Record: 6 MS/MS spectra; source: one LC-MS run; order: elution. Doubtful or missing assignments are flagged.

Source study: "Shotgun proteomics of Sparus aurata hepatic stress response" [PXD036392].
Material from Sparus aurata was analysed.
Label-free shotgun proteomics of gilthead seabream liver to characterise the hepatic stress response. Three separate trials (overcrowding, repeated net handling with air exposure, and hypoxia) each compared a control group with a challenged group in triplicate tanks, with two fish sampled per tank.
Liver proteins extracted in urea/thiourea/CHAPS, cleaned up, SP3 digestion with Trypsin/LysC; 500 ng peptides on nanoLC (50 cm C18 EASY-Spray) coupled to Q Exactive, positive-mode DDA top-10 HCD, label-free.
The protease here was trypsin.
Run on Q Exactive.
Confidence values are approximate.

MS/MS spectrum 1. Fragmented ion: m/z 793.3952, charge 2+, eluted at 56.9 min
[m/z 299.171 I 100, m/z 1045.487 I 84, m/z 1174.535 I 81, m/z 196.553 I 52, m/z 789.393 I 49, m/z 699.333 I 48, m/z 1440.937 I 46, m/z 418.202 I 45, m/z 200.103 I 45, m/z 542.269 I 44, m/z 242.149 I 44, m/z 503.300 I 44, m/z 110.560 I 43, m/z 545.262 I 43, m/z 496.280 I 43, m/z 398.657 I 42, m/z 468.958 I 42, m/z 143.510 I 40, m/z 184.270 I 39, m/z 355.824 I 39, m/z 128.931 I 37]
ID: VAQLEEQLEQENR 0.90
Chemical formula: C65H108N20O26; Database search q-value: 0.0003; Protein match: Myosin, heavy chain 11a, smooth muscle (MYH11, A0A671WNR2)
Fragment annotation:
299.171,b3
418.202,y3
699.333,y11-H2O++
1045.487,y8
1174.535,y9

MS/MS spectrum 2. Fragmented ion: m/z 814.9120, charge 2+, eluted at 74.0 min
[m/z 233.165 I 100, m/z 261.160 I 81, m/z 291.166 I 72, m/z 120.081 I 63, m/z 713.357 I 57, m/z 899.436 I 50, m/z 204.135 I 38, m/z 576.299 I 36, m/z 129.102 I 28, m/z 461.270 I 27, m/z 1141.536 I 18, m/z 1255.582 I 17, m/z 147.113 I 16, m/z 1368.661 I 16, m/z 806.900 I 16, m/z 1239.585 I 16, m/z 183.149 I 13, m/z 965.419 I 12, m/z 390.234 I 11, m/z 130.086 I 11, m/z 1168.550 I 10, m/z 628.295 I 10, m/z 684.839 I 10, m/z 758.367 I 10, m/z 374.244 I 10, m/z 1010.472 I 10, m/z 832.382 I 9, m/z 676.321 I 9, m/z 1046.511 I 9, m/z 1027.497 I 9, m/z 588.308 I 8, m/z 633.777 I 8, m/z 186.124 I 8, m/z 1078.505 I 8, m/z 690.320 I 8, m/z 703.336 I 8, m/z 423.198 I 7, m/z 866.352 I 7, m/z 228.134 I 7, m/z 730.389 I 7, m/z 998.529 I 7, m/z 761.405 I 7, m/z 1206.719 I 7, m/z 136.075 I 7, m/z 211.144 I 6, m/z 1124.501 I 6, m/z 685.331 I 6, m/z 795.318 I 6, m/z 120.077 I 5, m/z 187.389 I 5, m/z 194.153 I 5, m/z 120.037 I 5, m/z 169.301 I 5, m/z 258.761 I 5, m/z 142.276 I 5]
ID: LFINNQWHDAVSGK 0.99
Chemical formula: C74H109N21O21; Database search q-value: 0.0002
Fragment annotation:
120.081,F immonium
129.102,y1-H2O
130.086,y1-NH3
147.113,y1
186.124,y2-H2O
204.135,y2
228.134,internal IN
233.165,a2
261.160,b2
291.166,y3
374.244,b3
390.234,y4
423.198,internal HDAV
461.270,y5
576.299,y6
628.295,y11++
676.321,y12-NH3++
684.839,y12++
713.357,y7
730.389,b6
758.367,y13++
899.436,y8
1010.472,y9-NH3
1027.497,y9
1124.501,y10-NH3
1141.536,y10
1168.550,b9
1239.585,b10
1255.582,y11
1368.661,y12

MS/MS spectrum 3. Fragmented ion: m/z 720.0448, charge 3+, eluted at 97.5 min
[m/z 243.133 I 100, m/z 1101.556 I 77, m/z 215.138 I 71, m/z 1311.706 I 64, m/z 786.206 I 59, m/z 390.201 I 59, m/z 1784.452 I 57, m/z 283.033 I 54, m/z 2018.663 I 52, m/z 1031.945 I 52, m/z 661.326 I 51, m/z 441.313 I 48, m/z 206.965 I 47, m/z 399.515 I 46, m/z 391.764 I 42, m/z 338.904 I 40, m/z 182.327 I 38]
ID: IEFIDAGTPITNTHYIGAPK 0.60; alternatively something else 0.40
Fragment annotation:
215.138,a2
243.133,b2
390.201,b3
1101.556,y10
1311.706,y12

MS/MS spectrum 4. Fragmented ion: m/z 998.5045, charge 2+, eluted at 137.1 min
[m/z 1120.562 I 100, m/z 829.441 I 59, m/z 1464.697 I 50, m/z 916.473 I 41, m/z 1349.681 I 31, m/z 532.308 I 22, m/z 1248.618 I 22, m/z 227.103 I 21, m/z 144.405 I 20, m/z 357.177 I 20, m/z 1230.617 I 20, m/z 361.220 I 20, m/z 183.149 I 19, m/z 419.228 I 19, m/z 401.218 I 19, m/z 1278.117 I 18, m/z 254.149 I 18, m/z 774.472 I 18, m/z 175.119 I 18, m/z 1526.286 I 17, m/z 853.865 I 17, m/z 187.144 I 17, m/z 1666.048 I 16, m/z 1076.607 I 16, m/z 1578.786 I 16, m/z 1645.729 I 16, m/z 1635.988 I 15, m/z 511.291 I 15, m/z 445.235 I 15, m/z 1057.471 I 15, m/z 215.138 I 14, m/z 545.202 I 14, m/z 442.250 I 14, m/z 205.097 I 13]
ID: FGLTLDTQGFSPEELSVR 0.99
Chemical formula: C89H138N22O30; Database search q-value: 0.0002
Fragment annotation:
175.119,y1
187.144,internal LT-CO
205.097,b2
215.138,internal LT
227.103,internal PE
361.220,y3
401.218,b4-H2O
419.228,b4
532.308,b5
829.441,y7
916.473,y8
1120.562,y10
1230.617,y11-H2O
1248.618,y11
1349.681,y12
1464.697,y13

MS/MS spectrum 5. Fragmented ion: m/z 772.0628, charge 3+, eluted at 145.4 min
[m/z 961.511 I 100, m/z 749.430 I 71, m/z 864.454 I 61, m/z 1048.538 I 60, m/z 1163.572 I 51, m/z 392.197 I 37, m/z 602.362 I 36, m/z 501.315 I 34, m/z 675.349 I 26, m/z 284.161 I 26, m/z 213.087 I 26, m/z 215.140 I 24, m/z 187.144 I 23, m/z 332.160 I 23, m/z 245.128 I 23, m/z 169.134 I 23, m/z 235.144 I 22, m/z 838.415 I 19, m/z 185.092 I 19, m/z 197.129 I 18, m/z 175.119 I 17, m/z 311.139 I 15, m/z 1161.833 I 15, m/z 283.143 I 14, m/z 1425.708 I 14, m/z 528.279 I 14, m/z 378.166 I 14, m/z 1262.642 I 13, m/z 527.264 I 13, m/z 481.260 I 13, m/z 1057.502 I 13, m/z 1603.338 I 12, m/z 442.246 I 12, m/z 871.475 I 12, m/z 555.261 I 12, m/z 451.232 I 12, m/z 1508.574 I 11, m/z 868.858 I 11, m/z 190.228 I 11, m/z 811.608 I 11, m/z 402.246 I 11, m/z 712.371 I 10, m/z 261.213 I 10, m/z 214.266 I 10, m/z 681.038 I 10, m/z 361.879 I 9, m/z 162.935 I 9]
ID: LTPVSPFFYVDSPDFTVNIR 0.99
Chemical formula: C110H160N24O31; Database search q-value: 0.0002
Fragment annotation:
175.119,y1
185.092,internal SP
187.144,a2
197.129,b2-H2O
213.087,internal PD
215.140,b2
245.128,internal PF
283.143,internal FY-CO
284.161,internal PVS
311.139,internal FY
332.160,internal SPF
378.166,internal YVD
392.197,internal PFF
402.246,y3
481.260,y8++
501.315,y4
528.279,internal PVSPF
555.261,internal PFFY
602.362,y5
675.349,internal PVSPFF
749.430,y6
864.454,y7
871.475,b8-H2O
961.511,y8
1048.538,y9
1163.572,y10
1262.642,y11
1425.708,y12

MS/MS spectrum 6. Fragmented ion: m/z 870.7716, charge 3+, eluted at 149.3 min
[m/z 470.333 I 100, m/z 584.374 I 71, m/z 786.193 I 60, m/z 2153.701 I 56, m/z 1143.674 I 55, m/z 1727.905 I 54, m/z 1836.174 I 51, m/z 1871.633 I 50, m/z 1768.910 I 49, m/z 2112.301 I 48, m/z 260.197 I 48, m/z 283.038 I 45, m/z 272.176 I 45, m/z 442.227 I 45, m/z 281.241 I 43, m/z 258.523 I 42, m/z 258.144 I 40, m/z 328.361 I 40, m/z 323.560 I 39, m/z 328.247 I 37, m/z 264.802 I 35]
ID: TVGMVAGDEESYEVFADLLNPIIK 0.60; alternatively something else 0.40
Fragment annotation:
258.144,b3
260.197,y2
470.333,y4
584.374,y5
1143.674,y10